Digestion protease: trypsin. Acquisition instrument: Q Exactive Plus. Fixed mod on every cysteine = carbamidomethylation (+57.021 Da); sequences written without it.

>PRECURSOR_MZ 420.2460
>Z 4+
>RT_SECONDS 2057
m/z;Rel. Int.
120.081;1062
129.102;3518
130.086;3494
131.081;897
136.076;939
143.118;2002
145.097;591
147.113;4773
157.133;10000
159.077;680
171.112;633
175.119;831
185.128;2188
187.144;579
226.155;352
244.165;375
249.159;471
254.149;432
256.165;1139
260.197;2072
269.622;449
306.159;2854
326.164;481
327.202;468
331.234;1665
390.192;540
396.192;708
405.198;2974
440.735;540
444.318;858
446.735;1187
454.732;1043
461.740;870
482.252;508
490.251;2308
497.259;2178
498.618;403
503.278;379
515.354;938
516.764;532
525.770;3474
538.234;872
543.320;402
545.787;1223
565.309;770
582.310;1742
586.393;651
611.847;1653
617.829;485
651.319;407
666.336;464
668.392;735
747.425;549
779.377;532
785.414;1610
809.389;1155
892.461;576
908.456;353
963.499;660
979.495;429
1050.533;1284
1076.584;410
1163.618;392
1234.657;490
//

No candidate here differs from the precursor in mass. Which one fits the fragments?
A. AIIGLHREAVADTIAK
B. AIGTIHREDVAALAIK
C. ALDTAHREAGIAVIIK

Answer: B

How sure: 99%
Fragment annotation:
m/z 129.102: y1-H2O
m/z 130.086: y1-NH3
m/z 131.081: internal-GT-CO
m/z 143.118: internal-IG-CO
m/z 147.113: y1
m/z 157.133: a2
m/z 159.077: internal-GT
m/z 171.112: internal-IG
m/z 185.128: b2
m/z 256.165: internal-AAL
m/z 260.197: y2
m/z 327.202: internal-AALA
m/z 331.234: y3
m/z 444.318: y4
m/z 497.259: b9²⁺
m/z 498.618: y14³⁺
m/z 515.354: y5
m/z 538.234: internal-HRED
m/z 543.320: y10²⁺
m/z 582.310: b11²⁺
m/z 586.393: y6
m/z 611.847: y11²⁺
m/z 617.829: b12²⁺
m/z 668.392: y12²⁺
m/z 747.425: y14²⁺
m/z 1163.618: b11
m/z 1234.657: b12